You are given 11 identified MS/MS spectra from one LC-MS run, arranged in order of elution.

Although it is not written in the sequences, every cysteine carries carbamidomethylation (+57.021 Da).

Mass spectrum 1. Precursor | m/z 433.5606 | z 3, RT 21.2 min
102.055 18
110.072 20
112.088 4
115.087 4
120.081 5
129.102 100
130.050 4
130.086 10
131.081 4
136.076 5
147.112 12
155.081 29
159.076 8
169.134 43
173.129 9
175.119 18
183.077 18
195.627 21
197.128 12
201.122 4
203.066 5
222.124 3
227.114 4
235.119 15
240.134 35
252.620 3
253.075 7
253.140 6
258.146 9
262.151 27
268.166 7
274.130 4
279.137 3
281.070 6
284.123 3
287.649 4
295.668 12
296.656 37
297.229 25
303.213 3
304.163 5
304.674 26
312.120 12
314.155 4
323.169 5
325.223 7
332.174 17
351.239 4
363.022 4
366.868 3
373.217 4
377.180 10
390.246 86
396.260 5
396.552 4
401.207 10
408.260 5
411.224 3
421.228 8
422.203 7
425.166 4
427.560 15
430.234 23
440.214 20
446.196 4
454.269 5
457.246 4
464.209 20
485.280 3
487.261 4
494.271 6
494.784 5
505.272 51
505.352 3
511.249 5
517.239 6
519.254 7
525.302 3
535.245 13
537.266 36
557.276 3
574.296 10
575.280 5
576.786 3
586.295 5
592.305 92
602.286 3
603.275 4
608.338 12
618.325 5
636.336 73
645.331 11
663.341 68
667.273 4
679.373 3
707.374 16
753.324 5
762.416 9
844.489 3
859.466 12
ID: (pyro)-QAEKPVASDSRK
Certainty: 99%
Mods: cyclisation to pyroglutamate on the N-terminus; Elemental formula: C54H91N17O20; Share of listed intensity explained: 75%; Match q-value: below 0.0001; Observed mass: 1297.660 Da
Fragment ions: 147.112: y1; 303.213: y2; 390.246: y3; 195.627: y3^2; 505.272: y4; 253.140: y4^2; 592.305: y5; 296.656: y5^2; 663.341: y6; 332.174: y6^2; 762.416: y7; 859.466: y8; 430.234: y8^2; 396.552: y11^3; 183.077: b2; 312.120: b3; 440.214: b4; 537.266: b5; 636.336: b6; 707.374: b7; 576.786: b11^2; 129.102: y1-H2O; 130.086: y1-NH3; 373.217: y3-NH3; 487.261: y4-H2O; 574.296: y5-H2O; 575.280: y5-NH3; 287.649: y5-H2O^2; 645.331: y6-H2O; 323.169: y6-H2O^2; 421.228: y8-H2O^2; 485.280: y9-H2O^2; 422.203: b4-H2O; 519.254: b5-H2O; 618.325: b6-H2O; 155.081: a2; 284.123: a3; 608.338: a6; 679.373: a7; 427.560: precursor-H2O^3; 131.081: internal-AS-CO; 159.076: internal-AS; 169.134: internal-PV-CO; 197.128: internal-PV; 203.066: internal-SD; 240.134: internal-EK-H2O; 258.146: internal-EK; 268.166: internal-PVA; 325.223: internal-KPV; 396.260: internal-KPVA; 446.196: internal-SDSR; 454.269: internal-EKPV; 102.055: immonium E; 112.088: immonium R-NH3

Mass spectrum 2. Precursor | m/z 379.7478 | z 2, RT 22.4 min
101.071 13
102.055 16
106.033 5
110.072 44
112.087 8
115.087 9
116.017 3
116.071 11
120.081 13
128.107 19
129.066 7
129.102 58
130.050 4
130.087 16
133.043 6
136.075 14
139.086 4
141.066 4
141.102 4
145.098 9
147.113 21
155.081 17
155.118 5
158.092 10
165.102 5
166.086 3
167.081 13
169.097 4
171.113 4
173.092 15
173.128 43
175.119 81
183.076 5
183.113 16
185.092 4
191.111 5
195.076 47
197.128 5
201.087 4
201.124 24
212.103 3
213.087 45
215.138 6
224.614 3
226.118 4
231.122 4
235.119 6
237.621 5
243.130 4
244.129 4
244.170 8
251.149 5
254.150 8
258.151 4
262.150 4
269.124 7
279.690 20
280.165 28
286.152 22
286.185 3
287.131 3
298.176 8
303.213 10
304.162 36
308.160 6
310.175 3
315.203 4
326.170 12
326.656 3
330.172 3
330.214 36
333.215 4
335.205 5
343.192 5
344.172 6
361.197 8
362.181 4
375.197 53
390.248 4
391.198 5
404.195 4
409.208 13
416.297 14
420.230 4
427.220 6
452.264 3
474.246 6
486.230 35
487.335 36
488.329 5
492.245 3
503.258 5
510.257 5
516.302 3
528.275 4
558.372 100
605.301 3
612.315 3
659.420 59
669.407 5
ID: VTAALKR
Certainty: 99%
Mods: none; Elemental formula: C33H63N11O9; Share of listed intensity explained: 36%; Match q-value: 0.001; Observed mass: 757.481 Da
Fragment ions: 175.119: y1; 303.213: y2; 416.297: y3; 487.335: y4; 244.170: y4^2; 558.372: y5; 279.690: y5^2; 659.420: y6; 330.214: y6^2; 201.124: b2; 158.092: y1-NH3; 286.185: y2-NH3; 183.113: b2-H2O; 254.150: b3-H2O; 173.128: a2; 226.118: internal-TAA-H2O; 244.129: internal-TAA; 112.087: immonium R-NH3

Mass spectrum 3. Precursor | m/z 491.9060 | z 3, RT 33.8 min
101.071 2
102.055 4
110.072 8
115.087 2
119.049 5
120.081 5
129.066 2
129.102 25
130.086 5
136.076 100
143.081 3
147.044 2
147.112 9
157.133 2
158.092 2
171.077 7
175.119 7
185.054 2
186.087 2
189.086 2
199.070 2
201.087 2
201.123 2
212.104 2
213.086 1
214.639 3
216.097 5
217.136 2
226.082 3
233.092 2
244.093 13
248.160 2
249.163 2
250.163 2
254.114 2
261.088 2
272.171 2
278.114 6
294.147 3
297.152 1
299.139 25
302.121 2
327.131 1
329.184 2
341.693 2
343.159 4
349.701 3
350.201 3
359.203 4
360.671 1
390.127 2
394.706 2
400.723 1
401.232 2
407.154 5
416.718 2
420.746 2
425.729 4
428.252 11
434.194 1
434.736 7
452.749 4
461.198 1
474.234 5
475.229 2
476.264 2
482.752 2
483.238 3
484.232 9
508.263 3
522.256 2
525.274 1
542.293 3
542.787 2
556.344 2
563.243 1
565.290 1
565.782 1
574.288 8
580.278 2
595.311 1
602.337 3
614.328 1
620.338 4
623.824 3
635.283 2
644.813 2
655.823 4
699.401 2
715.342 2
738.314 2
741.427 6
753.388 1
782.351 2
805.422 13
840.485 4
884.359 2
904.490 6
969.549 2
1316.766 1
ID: YYNEVGQKPTM(ox)K
Certainty: 99%
Mods: oxidation on M11; Elemental formula: C65H100N16O21S; Share of listed intensity explained: 66%; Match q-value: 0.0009; Observed mass: 1472.696 Da
Fragment ions: 147.112: y1; 294.147: y2; 620.338: y5; 805.422: y7; 904.490: y8; 452.749: y8^2; 574.288: y10^2; 655.823: y11^2; 327.131: b2; 129.102: y1-H2O; 130.086: y1-NH3; 428.252: y4-CH4SO; 474.234: y4-H2O; 556.344: y5-CH4SO; 602.337: y5-H2O; 741.427: y7-CH4SO; 394.706: y7-NH3^2; 840.485: y8-CH4SO; 420.746: y8-CH4SO^2; 508.263: y9-H2O^2; 542.293: y10-CH4SO^2; 565.290: y10-H2O^2; 565.782: y10-NH3^2; 623.824: y11-CH4SO^2; 299.139: a2; 158.092: internal-GQ-CO; 186.087: internal-GQ; 216.097: internal-NE-CO; 226.082: internal-NE-H2O; 244.093: internal-NE; 278.114: internal-YN; 343.159: internal-NEV; 407.154: internal-YNE; 101.071: immonium Q; 102.055: immonium E; 136.076: immonium Y

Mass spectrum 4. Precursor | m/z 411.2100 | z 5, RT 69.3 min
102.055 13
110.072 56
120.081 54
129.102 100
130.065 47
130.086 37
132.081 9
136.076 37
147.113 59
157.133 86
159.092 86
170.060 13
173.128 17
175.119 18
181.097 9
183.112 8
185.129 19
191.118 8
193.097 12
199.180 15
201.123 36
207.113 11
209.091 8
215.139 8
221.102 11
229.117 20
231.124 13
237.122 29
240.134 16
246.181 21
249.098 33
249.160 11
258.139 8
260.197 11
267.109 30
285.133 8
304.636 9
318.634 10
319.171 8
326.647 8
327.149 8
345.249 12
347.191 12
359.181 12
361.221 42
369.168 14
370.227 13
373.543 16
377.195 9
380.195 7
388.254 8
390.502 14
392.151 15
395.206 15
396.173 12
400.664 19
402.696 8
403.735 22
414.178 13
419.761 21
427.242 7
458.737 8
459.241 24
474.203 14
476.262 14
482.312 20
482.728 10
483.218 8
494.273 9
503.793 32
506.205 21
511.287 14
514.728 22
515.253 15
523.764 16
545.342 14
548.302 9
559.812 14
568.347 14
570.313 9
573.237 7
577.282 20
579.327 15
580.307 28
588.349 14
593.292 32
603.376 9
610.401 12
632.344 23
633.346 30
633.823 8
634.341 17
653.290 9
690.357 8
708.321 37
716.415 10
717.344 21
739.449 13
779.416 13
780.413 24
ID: KEEEHM(ox)IDWVEKHVVK
Certainty: 99%
Mods: oxidation on M6; Elemental formula: C91H142N24O28S; Share of listed intensity explained: 37%; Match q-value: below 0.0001; Observed mass: 2051.014 Da
Fragment ions: 147.113: y1; 246.181: y2; 345.249: y3; 173.128: y3^2; 482.312: y4; 610.401: y5; 739.449: y6; 370.227: y6^2; 419.761: y7^2; 570.313: y9^2; 653.290: b5; 327.149: b5^2; 400.664: b6^2; 514.728: b8^2; 129.102: y1-H2O; 130.086: y1-NH3; 361.221: y6-H2O^2; 503.793: y8-H2O^2; 240.134: b2-H2O; 318.634: b5-NH3^2; 392.151: b6-NH3^2; 506.205: b8-NH3^2; 377.195: internal-EKH-H2O; 395.206: internal-EKH; 494.273: internal-VEKH; 102.055: immonium E; 110.072: immonium H; 159.092: immonium W

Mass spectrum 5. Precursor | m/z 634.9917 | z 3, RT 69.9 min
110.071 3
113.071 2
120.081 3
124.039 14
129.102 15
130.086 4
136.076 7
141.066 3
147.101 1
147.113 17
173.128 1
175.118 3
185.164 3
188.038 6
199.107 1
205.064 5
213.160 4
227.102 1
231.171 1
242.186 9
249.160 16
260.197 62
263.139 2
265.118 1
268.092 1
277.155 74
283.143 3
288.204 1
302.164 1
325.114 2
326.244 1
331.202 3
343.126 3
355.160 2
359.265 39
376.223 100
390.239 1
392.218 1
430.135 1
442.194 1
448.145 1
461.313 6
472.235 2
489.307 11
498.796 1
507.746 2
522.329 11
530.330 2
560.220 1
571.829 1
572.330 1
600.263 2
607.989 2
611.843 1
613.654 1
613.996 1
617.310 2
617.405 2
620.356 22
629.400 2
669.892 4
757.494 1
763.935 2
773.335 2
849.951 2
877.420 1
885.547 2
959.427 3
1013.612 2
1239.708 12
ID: GM(ox)GDSTVPEQQKVELLR
Certainty: 90%
Mods: oxidation on M2; Elemental formula: C79H135N23O29S; Share of listed intensity explained: 14%; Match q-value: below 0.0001; Observed mass: 1901.953 Da
Fragment ions: 175.118: y1; 288.204: y2; 530.330: y4; 629.400: y5; 757.494: y6; 885.547: y7; 1013.612: y8; 571.829: y9^2; 1239.708: y10; 620.356: y10^2; 669.892: y11^2; 763.935: y13^2; 849.951: y15^2; 205.064: b2; 498.796: y8-NH3^2; 611.843: y10-NH3^2; 141.066: b2-CH4SO; 600.263: b7-CH4SO; 613.654: precursor-CH4SO^3; 572.330: y9^2 M+1

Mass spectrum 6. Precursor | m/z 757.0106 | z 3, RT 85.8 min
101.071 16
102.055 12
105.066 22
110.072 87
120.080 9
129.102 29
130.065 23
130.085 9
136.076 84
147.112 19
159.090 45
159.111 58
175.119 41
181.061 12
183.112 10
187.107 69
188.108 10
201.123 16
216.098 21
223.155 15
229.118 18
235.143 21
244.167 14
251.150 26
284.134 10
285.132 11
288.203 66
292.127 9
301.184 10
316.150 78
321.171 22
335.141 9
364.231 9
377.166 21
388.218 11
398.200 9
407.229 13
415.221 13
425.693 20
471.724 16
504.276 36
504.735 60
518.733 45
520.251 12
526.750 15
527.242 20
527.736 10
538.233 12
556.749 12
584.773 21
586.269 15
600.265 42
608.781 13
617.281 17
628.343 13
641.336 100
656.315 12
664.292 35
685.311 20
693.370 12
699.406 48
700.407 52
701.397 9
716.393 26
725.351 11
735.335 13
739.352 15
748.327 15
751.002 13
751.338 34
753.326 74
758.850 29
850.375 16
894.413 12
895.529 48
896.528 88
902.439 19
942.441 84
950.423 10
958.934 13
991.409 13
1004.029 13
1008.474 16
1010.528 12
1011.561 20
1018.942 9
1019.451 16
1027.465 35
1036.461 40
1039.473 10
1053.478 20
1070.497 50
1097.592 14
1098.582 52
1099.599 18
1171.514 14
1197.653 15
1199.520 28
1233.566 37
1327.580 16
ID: SQHERDPWYQWDHSELR
Certainty: 99%
Mods: none; Elemental formula: C100H137N31O31; Share of listed intensity explained: 52%; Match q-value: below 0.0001; Observed mass: 2268.010 Da
Fragment ions: 175.119: y1; 288.203: y2; 504.276: y4; 641.336: y5; 321.171: y5^2; 942.441: y7; 471.724: y7^2; 1070.497: y8; 1233.566: y9; 617.281: y9^2; 758.850: y11^2; 894.413: y13^2; 958.934: y14^2; 1027.465: y15^2; 685.311: y15^3; 216.098: b2; 753.326: b6; 377.166: b6^2; 850.375: b7; 425.693: b7^2; 1036.461: b8; 518.733: b8^2; 1199.520: b9; 600.265: b9^2; 1327.580: b10; 664.292: b10^2; 991.409: b15^2; 1053.478: y8-NH3; 526.750: y8-H2O^2; 527.242: y8-NH3^2; 950.423: y14-NH3^2; 1018.942: y15-NH3^2; 748.327: b11-H2O^2; 751.002: precursor-H2O^3; 751.338: precursor-NH3^3; 292.127: internal-YQ; 538.233: internal-HERD; 101.071: immonium Q; 102.055: immonium E; 110.072: immonium H; 136.076: immonium Y; 159.090: immonium W; 1019.451: y15-NH3^2 M+1

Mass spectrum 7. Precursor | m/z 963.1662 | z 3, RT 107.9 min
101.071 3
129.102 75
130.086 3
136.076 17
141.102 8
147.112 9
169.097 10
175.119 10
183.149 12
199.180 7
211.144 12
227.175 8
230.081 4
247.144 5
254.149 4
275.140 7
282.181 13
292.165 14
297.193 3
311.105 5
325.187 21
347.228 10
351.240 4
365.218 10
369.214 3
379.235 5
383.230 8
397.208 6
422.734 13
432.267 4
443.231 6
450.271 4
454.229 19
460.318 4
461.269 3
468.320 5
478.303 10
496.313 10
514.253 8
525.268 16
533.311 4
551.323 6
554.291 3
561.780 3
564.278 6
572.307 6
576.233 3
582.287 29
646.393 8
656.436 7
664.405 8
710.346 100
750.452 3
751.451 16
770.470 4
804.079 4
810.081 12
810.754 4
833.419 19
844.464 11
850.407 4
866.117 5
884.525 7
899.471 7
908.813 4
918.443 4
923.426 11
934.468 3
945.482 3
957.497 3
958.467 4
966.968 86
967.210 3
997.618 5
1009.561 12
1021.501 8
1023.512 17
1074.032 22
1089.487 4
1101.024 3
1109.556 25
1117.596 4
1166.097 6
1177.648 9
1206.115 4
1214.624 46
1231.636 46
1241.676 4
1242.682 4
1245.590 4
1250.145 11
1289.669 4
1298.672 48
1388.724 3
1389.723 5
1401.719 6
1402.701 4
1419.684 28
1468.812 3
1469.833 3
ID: YKPAPLATLPSTLDPAEYDVSPETRR
Certainty: 99%
Mods: none; Elemental formula: C129H203N33O42; Share of listed intensity explained: 54%; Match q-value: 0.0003; Observed mass: 2886.477 Da
Fragment ions: 175.119: y1; 432.267: y3; 844.464: y7; 422.734: y7^2; 561.780: y9^2; 1419.684: y12; 710.346: y12^2; 918.443: y16^2; 966.968: y17^2; 1023.512: y18^2; 1074.032: y19^2; 1109.556: y20^2; 1166.097: y21^2; 1214.624: y22^2; 1250.145: y23^2; 1298.672: y24^2; 866.117: y24^3; 908.813: y25^3; 292.165: b2; 1468.812: b14; 1206.115: y22-NH3^2; 1289.669: y24-H2O^2; 275.140: b2-NH3; 443.231: b4-NH3; 957.497: precursor-NH3^3; 141.102: internal-PA-CO; 169.097: internal-PA; 183.149: internal-PL-CO; 211.144: internal-PL; 282.181: internal-APL; 297.193: internal-KPA; 379.235: internal-PAPL; 383.230: internal-PLAT; 397.208: internal-LDPA; 450.271: internal-PAPLA; 496.313: internal-PLATL; 514.253: internal-PSTLD; 551.323: internal-PAPLAT; 576.233: internal-PAEYD; 136.076: immonium Y

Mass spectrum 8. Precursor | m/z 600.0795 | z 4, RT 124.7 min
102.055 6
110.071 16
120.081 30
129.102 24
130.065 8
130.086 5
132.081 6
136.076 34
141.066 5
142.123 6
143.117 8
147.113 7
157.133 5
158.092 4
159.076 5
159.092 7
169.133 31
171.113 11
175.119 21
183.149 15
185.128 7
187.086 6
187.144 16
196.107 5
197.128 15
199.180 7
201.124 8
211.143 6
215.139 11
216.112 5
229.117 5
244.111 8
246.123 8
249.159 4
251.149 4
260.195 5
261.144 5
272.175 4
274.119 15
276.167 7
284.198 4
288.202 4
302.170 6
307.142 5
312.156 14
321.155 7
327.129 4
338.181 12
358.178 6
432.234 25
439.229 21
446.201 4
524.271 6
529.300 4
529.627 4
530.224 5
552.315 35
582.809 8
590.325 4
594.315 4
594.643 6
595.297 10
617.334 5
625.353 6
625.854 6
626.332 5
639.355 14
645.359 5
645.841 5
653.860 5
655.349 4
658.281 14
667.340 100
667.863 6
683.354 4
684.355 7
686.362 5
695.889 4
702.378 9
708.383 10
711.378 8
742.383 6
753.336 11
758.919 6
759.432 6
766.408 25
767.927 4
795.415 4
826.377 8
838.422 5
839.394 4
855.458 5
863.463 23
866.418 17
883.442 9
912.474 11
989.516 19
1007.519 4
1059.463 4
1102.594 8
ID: SWLHNDLKVALIGSPVDLTYR
Certainty: 99%
Mods: none; Elemental formula: C110H173N29O31; Share of listed intensity explained: 60%; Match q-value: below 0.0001; Observed mass: 2396.289 Da
Fragment ions: 175.119: y1; 338.181: y2; 439.229: y3; 552.315: y4; 667.340: y5; 766.408: y6; 863.463: y7; 432.234: y7^2; 1007.519: y9; 625.353: y17^3; 274.119: b2; 524.271: b4; 753.336: b6; 866.418: b7; 582.809: b10^2; 639.355: b11^2; 695.889: b12^2; 767.927: b14^2; 158.092: y1-NH3; 321.155: y2-NH3; 989.516: y9-H2O; 1102.594: y10-H2O; 758.919: b14-H2O^2; 246.123: a2; 838.422: a7; 143.117: internal-VA-CO; 157.133: internal-AL-CO; 169.133: internal-PV-CO; 171.113: internal-VA; 185.128: internal-AL; 187.144: internal-LT-CO; 197.128: internal-PV; 201.124: internal-DL-CO; 215.139: internal-LT; 229.117: internal-DL; 251.149: internal-LH; 284.198: internal-VAL; 312.156: internal-PVD; 110.071: immonium H; 136.076: immonium Y; 159.092: immonium W

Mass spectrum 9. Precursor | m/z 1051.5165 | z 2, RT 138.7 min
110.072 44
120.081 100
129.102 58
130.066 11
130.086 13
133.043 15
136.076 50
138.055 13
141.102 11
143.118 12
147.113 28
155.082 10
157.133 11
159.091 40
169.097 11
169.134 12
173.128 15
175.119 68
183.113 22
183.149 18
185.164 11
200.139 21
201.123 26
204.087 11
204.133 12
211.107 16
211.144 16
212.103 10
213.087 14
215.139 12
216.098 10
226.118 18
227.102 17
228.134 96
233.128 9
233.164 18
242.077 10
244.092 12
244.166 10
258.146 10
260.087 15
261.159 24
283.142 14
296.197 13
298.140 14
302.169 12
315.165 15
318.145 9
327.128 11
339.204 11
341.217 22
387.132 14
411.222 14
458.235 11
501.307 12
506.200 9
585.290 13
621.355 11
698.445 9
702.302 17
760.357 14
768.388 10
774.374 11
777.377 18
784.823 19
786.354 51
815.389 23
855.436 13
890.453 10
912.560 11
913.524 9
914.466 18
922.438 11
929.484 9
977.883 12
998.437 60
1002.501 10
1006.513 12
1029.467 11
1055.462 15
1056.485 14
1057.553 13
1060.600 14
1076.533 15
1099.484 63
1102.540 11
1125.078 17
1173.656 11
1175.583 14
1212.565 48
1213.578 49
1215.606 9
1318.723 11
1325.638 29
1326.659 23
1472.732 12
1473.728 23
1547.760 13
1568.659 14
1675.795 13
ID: INLSSDFLITPDFYWDR
Certainty: 99%
Mods: none; Elemental formula: C99H140N22O29; Share of listed intensity explained: 41%; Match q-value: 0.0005; Observed mass: 2101.018 Da
Fragment ions: 175.119: y1; 786.354: y5; 998.437: y7; 1099.484: y8; 1212.565: y9; 1325.638: y10; 1472.732: y11; 228.134: b2; 341.217: b3; 777.377: b7; 890.453: b8; 211.107: b2-NH3; 411.222: b4-NH3; 760.357: b7-NH3; 200.139: a2; 315.165: internal-NLS; 120.081: immonium F; 136.076: immonium Y; 159.091: immonium W; 1213.578: y9 M+1

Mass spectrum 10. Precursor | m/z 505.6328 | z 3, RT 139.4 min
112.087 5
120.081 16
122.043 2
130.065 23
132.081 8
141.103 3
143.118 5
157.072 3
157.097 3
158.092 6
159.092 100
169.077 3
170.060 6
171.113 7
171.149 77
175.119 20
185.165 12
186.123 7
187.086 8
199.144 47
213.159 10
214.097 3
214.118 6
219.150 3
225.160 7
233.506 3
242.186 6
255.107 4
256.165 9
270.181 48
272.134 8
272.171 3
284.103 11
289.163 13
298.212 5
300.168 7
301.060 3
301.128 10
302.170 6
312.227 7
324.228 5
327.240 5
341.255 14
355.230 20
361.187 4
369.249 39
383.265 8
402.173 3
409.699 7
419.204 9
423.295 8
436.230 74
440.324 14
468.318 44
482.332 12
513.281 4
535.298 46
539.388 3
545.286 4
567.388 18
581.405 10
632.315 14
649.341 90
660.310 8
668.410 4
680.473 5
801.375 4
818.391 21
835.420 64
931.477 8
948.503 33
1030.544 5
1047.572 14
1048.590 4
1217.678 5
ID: VVVGIVLWNVFNR
Certainty: 99%
Mods: none; Elemental formula: C73H115N19O16; Share of listed intensity explained: 84%; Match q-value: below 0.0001; Observed mass: 1513.877 Da
Fragment ions: 175.119: y1; 289.163: y2; 436.230: y3; 535.298: y4; 649.341: y5; 835.420: y6; 948.503: y7; 1047.572: y8; 1217.678: y10; 199.144: b2; 298.212: b3; 355.230: b4; 468.318: b5; 567.388: b6; 680.473: b7; 158.092: y1-NH3; 272.134: y2-NH3; 419.204: y3-NH3; 632.315: y5-NH3; 818.391: y6-NH3; 409.699: y6-NH3^2; 931.477: y7-NH3; 1030.544: y8-NH3; 171.149: a2; 327.240: a4; 440.324: a5; 539.388: a6; 143.118: internal-GI-CO; 157.097: internal-VG; 171.113: internal-GI; 185.165: internal-IV-CO; 186.123: internal-NV-CO; 213.159: internal-IV; 214.118: internal-NV; 256.165: internal-VVG; 270.181: internal-VGI; 300.168: internal-LW; 301.128: internal-WN; 361.187: internal-NVF; 369.249: internal-VVGI; 383.265: internal-GIVL; 513.281: internal-VLWN; 112.087: immonium R-NH3; 120.081: immonium F; 159.092: immonium W

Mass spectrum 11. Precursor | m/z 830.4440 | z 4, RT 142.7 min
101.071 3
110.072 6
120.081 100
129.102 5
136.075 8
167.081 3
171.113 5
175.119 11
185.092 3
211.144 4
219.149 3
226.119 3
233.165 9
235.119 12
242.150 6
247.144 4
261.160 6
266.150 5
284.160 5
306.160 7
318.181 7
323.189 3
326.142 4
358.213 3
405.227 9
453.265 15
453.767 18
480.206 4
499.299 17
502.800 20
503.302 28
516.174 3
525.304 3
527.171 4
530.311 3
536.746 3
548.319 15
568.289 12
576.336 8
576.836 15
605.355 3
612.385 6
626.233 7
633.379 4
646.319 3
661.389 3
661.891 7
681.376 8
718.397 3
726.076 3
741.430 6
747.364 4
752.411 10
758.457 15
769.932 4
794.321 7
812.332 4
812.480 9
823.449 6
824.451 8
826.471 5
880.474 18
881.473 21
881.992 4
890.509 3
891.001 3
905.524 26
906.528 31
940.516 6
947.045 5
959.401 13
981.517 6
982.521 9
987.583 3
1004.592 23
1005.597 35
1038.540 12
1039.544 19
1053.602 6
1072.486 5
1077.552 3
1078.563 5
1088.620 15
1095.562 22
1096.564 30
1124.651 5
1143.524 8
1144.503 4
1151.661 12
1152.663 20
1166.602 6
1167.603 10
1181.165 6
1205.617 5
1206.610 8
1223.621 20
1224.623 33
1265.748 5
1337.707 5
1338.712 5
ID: DCHNVSVFLAPSVLQLLEDKLQAELPVGAR
Certainty: 99%
Mods: only the fixed ones; Elemental formula: C147H240N40O45S; Share of listed intensity explained: 27%; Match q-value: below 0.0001; Observed mass: 3317.747 Da
Fragment ions: 175.119: y1; 499.299: y5; 612.385: y6; 741.430: y7; 940.516: y9; 1053.602: y10; 769.932: y14^2; 826.471: y15^2; 890.509: y16^2; 947.045: y17^2; 1088.620: y20^2; 726.076: y20^3; 527.171: b4; 626.233: b5; 812.332: b7; 959.401: b8; 480.206: b8^2; 1072.486: b9; 536.746: b9^2; 1143.524: b10; 881.992: y16-NH3^2; 987.583: y18-H2O^2; 794.321: b7-H2O; 266.150: internal-PSV-H2O; 284.160: internal-PSV; 525.304: internal-PSVLQ; 101.071: immonium Q; 110.072: immonium H; 120.081: immonium F

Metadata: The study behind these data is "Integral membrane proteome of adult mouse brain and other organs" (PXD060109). Sample: Mus musculus. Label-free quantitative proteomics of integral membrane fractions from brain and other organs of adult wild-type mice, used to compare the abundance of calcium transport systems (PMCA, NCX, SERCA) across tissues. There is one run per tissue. The sample: genotype: wild type; material: heart; extract: integral membrane fraction (carbonate-extracted); time: adult. The protein sample was treated with trypsin for digestion.